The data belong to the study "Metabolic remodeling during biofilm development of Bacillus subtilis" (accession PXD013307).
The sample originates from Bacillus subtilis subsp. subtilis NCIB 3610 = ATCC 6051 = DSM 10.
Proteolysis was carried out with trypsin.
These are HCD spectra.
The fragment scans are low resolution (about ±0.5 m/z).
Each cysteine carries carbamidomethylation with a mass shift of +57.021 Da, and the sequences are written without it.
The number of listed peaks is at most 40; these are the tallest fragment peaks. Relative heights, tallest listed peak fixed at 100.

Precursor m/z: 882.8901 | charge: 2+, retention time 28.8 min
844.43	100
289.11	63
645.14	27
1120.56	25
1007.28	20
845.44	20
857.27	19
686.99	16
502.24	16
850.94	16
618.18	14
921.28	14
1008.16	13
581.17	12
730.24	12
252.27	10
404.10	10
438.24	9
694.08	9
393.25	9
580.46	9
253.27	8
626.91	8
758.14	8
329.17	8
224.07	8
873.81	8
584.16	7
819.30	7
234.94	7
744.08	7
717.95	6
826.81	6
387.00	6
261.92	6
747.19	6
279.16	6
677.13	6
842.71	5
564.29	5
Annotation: 289.11: y2 +NR, 404.10: y3 +D, 618.18: y5 +TI, 747.19: y6 +E, 844.43: y7 +P, 1007.28: y8 +Y, 1120.56: y9 +L, 686.99: y11++ +HD, 744.08: y12++ +N, 279.16: b2 +MM(+15.99), 393.25: b3 +N, 645.14: b5 +HD, 758.14: b6 +L, 921.28: b7 +Y, 387.00: y3-NH3, 502.24: a4, 730.24: a6 or y6-NH3, 873.81: prec-H2O++, 845.44: y7 isotope, 1008.16: y8 isotope
Match: MM(+15.99)NHDLYPETIDNR
Posterior probability: 0.60
Runners-up: M(+15.99)MNHDLYPETIDNR [0.40]
Organism: Bacillus subtilis